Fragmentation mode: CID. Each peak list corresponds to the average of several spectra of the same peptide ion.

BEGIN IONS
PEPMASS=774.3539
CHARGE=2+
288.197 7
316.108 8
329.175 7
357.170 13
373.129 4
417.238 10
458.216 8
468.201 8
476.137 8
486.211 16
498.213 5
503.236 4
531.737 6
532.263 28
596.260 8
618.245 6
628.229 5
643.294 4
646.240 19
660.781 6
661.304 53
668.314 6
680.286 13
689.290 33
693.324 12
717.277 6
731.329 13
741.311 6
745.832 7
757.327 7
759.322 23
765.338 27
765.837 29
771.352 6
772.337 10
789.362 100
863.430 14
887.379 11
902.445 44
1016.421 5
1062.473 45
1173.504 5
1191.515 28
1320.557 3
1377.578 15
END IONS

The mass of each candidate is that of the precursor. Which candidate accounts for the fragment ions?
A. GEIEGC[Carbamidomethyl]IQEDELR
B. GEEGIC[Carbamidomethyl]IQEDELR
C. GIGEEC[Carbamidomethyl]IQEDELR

Answer: C
How many b and y ions match? 14 for A, 16 for B and 21 for C.

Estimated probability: 99%
Peak annotations: y6 789.36, y5 661.30, y8 1062.47, y7 902.45, y11^2 689.29, precursor-H2O^2 isotope 765.84, y9 1191.52, y4 532.26, precursor-H2O^2 765.34, b7 759.32, b6 646.24, b5 486.21, y11 1377.58, y11-H2O^2 680.29, b4 357.17, a7 731.33, b8 887.38, y3 417.24, y6-NH3 772.34, internal GEEC[Carbamidomethyl] 476.14, y9^2 596.26, b5-H2O 468.20, internal GEE 316.11, a5 458.22, a4 329.18, y2 288.20, y12^2 745.83, y8^2 531.74, y6-H2O 771.35, a6 618.25, b7-H2O 741.31, y10^2 660.78, b9 1016.42, b6-H2O 628.23, y9-H2O 1173.50, internal QED 373.13, y5-H2O 643.29, y10 1320.56